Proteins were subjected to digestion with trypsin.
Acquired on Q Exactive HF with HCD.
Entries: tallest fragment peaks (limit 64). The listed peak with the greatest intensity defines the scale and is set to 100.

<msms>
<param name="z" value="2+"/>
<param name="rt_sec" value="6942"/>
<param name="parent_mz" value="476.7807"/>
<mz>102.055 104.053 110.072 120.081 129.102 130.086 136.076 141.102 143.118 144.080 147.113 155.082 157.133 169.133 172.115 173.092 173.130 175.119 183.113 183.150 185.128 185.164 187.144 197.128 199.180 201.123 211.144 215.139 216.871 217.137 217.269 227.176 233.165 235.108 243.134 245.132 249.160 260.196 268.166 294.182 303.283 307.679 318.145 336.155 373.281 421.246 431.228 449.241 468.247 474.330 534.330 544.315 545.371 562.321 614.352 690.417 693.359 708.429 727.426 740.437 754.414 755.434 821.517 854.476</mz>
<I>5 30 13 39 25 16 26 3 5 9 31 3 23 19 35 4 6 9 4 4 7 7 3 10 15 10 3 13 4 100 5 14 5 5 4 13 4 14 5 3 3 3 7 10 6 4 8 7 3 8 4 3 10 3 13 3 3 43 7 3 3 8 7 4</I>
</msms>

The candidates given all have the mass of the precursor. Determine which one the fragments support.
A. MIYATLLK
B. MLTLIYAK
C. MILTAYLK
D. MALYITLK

Candidate A. Series b and y, matched ions: 9 for A, 4 for B, 6 for C and 5 for D.

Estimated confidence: 0.99
Interpreted peaks:
m/z 104.05: immonium M
m/z 129.10: y1-H2O
m/z 130.09: y1-NH3
m/z 136.08: immonium Y
m/z 147.11: y1
m/z 155.08: AT-H2O internal
m/z 173.09: AT internal
m/z 187.14: TL-CO internal
m/z 197.13: TL-H2O internal
m/z 199.18: LL-CO internal
m/z 215.14: TL internal
m/z 217.14: a2
m/z 227.18: LL internal
m/z 235.11: YA internal
m/z 245.13: b2
m/z 260.20: y2
m/z 318.15: YAT-H2O internal
m/z 336.16: YAT internal
m/z 373.28: y3
m/z 449.24: IYAT internal
m/z 474.33: y4
m/z 545.37: y5
m/z 690.42: y6-H2O
m/z 693.36: b6
m/z 708.43: y6
m/z 821.52: y7